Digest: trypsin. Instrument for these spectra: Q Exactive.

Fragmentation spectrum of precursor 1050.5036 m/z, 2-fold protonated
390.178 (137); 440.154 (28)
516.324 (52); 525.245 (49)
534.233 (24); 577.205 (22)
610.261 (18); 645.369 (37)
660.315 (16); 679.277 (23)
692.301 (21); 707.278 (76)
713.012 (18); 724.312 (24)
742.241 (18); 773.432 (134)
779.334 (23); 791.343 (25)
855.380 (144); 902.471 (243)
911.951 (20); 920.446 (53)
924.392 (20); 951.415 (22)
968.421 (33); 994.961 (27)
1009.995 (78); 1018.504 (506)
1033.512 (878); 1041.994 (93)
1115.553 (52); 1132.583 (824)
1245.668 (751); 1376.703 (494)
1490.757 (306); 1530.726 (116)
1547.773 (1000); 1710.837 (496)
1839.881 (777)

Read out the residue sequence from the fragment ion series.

For the precursor at m/z 1050.5036 in charge state 2+, the neutral mass is 2098.993 Da.

y ladder, starting at 19.018 for water plus a proton, read from the C-terminus:
y 516.324: +497.306 = a stretch of undetermined residues
y 645.369: +129.045 = E
y 773.432: +128.063 = Q
y 902.471: +129.039 = E
y 1033.512: +131.041 = M
y 1132.583: +99.071 = V
y 1245.668: +113.085 = L/I
y 1376.703: +131.035 = M
y 1490.757: +114.054 = N
y 1547.773: +57.016 = G
y 1710.837: +163.064 = Y
y 1839.881: +129.044 = E
Step from the final y ion to the whole peptide (MH+): 260.12 = a gap that may be L/I + M(+15.99), or P + Y (this step gives no order)

b series | from N-terminus | start H+ (1.007):
b 610.261: +609.254 = a stretch of undetermined residues
b 968.421: +358.160 = a stretch of undetermined residues

Result: [gap 260.12]EYGNMLVMEQE[gap 497.306], incomplete where a mass is shown. Mass does not tell L from I, so L stands for either.

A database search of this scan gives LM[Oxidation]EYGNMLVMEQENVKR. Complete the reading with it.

260.12 Da is LM[Oxidation], whose residues add up to 260.119.
497.306 Da is NVKR, whose residues add up to 497.307.
The whole peptide comes to 2098.985 Da, against 2098.993 measured.

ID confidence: 0.99
Fragment matches: internal M[Oxidation]EY (440.154) | y4 (516.324) | b5 (610.261) | y5 (645.369) | b6-NH3 (707.278) | y6 (773.432) | b7-CH4SO (791.343) | y7 (902.471) | y15(2+) (920.446) | b8 (968.421) | prec-CH4SO(2+) (1018.504) | y8 (1033.512) | prec-NH3(2+) (1041.994) | y9-NH3 (1115.553) | y9 (1132.583) | y10 (1245.668) | y11 (1376.703) | y12 (1490.757) | y13-NH3 (1530.726) | y13 (1547.773) | y14 (1710.837) | y15 (1839.881)